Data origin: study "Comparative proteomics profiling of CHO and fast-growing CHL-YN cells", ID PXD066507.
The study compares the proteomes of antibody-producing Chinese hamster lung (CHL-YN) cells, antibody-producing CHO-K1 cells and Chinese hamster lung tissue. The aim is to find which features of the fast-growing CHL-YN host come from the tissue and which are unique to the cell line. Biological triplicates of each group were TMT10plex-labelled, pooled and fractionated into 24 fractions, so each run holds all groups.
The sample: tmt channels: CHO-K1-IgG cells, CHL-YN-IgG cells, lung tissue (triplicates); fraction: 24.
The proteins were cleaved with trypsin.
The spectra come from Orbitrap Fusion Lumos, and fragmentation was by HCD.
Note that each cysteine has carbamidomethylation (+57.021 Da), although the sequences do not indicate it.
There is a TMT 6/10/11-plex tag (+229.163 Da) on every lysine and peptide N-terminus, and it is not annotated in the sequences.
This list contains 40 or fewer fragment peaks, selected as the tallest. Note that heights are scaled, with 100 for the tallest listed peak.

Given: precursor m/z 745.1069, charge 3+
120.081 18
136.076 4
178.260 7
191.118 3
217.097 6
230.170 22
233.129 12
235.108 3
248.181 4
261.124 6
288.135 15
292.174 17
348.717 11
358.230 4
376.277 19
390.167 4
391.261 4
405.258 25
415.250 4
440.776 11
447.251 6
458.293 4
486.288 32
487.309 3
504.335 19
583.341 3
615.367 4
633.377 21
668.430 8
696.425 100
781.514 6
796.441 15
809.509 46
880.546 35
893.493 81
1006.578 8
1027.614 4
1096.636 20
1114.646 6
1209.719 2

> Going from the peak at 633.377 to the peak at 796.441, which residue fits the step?
With a residue mass of 163.063, tyrosine (Y) matches the gap of 163.064.

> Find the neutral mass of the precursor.
In daltons, 2232.299, from (m/z − 1.00728) × 3.

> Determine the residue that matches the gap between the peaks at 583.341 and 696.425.
A residue mass of 113.084, that of leucine or isoleucine (L/I), matches the observed gap of 113.084.

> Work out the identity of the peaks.
376.277 y1, 504.335 y2, 633.377 y3, 796.441 y4, 893.493 y5, 447.251 y5(2+), 1006.578 y6, 358.230 b1, 415.250 b2, 486.288 b3, 583.341 b4, 696.425 b5, 809.509 b6, 880.546 b7, 1027.614 b8, 1114.646 b9, 487.309 y2-NH3, 615.367 y3-H2O, 1096.636 b9-H2O, 1209.719 b10-H2O, 458.293 a3, 668.430 a5, 781.514 a6, 217.097 int. FS-H2O, 233.129 int. PY-CO, 235.108 int. FS, 261.124 int. PY, 390.167 int. PYE, 120.081 imm F, 136.076 imm Y, 230.170 cleaved tag

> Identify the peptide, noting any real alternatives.
QGAPLIAFSLLPYEQK
Certainty: 99%

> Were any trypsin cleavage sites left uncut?
None.

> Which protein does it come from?
Pre-rRNA-processing protein TSR1 homolog (Tsr1, A0A9J7GF57), residues 655 to 670 (not unique: other genes encoding it, 2).